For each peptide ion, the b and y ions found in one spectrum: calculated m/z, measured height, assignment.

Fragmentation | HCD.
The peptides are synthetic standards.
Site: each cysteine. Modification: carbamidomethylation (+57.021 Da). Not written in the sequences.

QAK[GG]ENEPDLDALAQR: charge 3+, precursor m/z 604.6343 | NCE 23
175.119 = 4 y1
200.103 = 4 b2
244.153 = 1 y4++
279.672 = 1 y5++
303.178 = 8 y2
337.185 = 2 y6++
374.215 = 36 y3
393.727 = 3 y7++
407.688 = 7 b6++
442.241 = 2 b3
456.215 = 2 b7++
487.299 = 32 y4
499.767 = 100 y9++
513.728 = 8 b8++
558.336 = 34 y5
564.288 = 2 y10++
570.270 = 10 b9++
571.283 = 2 b4
627.784 = 8 b10++
663.302 = 6 b11++
673.363 = 67 y6
685.326 = 1 b5
685.831 = 1 y12++
719.844 = 2 b12++
786.447 = 21 y7
806.900 = 12 y13++
814.369 = 18 b6
842.418 = 6 y14++
901.474 = 15 y8
998.527 = 36 y9
1026.449 = 3 b8

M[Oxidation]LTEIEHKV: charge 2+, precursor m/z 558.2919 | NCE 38
118.086 = 4 y1
246.181 = 73 y2
261.127 = 78 b2
362.174 = 20 b3
383.240 = 100 y3
491.217 = 19 b4
512.283 = 28 y4
625.367 = 29 y5
733.344 = 10 b6
754.409 = 24 y6
855.457 = 71 y7
968.541 = 15 y8

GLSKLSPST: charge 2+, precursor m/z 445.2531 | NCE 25
120.066 = 61 y1
171.113 = 35 b2
207.098 = 7 y2
258.145 = 4 b3
293.682 = 2 b6++
304.150 = 33 y3
342.208 = 10 b7++
385.724 = 4 b8++
386.240 = 5 b4
391.182 = 10 y4
416.742 = 2 y8++
499.324 = 12 b5
504.266 = 2 y5
586.356 = 63 b6
632.361 = 7 y6
719.393 = 100 y7
770.441 = 40 b8

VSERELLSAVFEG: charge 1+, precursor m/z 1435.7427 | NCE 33
352.150 = 12 y3
472.251 = 54 b4
601.294 = 37 b5
714.378 = 16 b6
827.462 = 19 b7
985.531 = 20 b9
1084.600 = 16 b10
1120.600 = 100 y10
1249.642 = 20 y11
1360.711 = 93 b12